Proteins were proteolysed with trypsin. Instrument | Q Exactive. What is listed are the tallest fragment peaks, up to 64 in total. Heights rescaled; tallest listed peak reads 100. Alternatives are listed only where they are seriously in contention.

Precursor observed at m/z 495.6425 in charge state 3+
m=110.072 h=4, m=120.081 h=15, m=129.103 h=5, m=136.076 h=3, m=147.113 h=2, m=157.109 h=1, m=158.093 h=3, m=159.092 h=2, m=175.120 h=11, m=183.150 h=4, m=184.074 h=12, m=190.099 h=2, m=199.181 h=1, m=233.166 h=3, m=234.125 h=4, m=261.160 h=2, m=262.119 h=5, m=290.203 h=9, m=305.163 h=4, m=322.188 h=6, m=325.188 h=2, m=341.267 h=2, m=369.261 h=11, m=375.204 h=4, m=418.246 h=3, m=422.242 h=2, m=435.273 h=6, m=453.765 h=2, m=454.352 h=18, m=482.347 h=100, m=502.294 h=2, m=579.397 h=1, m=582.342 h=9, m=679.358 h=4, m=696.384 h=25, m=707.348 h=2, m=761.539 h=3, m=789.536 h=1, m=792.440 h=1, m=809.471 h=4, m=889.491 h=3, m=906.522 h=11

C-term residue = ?
It is arginine (R).

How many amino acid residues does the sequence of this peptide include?
Length: 12 residues.

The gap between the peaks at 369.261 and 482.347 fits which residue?
Measured gap 113.086 versus residue mass 113.084: a match to leucine or isoleucine (L/I).

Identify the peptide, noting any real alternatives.
- RVLLPPINFLFR | 99%

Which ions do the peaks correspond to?
ion	m/z
b2-NH3++	120.081
y1-H2O+	157.109
y1-NH3+	158.093
y1+	175.120
b4-NH3++	233.166
internal NF-CO	234.125
internal FL	261.160
internal NF	262.119
b5++	290.203
y2-NH3+	305.163
y2+	322.188
internal PIN	325.188
a3+	341.267
b3+	369.261
internal INF	375.204
y3-NH3+	418.246
internal PPIN	422.242
y3+	435.273
y7++	453.765
a4+	454.352
b4+	482.347
y8++	502.294
b5+	579.397
y4+	582.342
y5-NH3+	679.358
y5+	696.384
a7+	761.539
b7+	789.536
y6-NH3+	792.440
y6+	809.471
y7-NH3+	889.491
y7+	906.522

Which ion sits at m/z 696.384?
What appears at m/z 696.384 is y5+, namely the last 5 residues (NFLFR), charge 1+.

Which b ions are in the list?
b3, b4, b5 and b7.